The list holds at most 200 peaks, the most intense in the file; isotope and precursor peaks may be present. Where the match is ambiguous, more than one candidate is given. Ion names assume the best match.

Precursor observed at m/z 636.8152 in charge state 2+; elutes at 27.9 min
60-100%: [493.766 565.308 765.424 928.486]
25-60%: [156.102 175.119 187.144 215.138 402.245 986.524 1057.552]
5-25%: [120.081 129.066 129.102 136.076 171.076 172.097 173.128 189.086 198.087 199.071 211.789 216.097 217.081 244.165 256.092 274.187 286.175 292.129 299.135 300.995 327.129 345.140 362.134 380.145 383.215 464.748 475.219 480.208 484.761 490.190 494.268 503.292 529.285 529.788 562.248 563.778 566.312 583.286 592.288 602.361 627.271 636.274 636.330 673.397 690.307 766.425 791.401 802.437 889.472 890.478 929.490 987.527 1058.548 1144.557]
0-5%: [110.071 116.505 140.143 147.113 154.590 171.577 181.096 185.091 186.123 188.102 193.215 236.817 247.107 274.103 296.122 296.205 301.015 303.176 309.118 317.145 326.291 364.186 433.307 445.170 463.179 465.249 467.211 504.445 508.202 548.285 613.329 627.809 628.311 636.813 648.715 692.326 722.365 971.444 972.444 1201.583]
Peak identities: 129.066 (b2); 136.076 (Imm-Y); 175.119 (y1); 188.102 (a3); 189.086 (int. SE-CO); 198.087 (b3-H2O); 199.071 (int. SE-H2O); 216.097 (b3); 217.081 (int. SE); 256.092 (int. GSE-H2O); 274.103 (int. GSE); 274.187 (y2); 292.129 (int. YQ); 317.145 (a4); 327.129 (b4-H2O); 345.140 (b4); 362.134 (int. SEY-H2O); 364.186 (int. YK(lac)); 380.145 (int. SEY); 383.215 (y5^2); 402.245 (y3); 464.748 (y6^2); 465.249 (y6^2 iso1); 480.208 (a5); 490.190 (b5-H2O); 508.202 (b5); 548.285 (y4-NH3); 563.778 (y8-H2O^2); 565.308 (y4); 566.312 (y4 iso1); 592.288 (y9-H2O^2); 627.809 (precursor-H2O^2); 628.311 (precursor-H2O^2 iso1); 636.813 (precursor^2); 690.307 (b6-H2O); 765.424 (y5); 766.425 (y5 iso1); 928.486 (y6); 929.490 (y6 iso1); 1144.557 (y8); 1201.583 (y9)
Shortlist:
  AGSEYK(lac)YQVR (0.90)
Modifications: lactylation on K6; Calculated monoisotopic mass: 1271.6146 Da; Intensity explained: 52%; Bond coverage: 9 of 9; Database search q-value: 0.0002; Measured neutral mass: 1271.616 Da; Order not fixed by the main ion series: none

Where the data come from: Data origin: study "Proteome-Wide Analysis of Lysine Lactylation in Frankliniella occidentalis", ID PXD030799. The sample material stems from Frankliniella sp. BIOUG14947-G11. Conditions of this sample: material: whole insect; extract: anti-lactyllysine immunoaffinity enrichment. enzyme=trypsin. Measured on Q Exactive HF (HCD).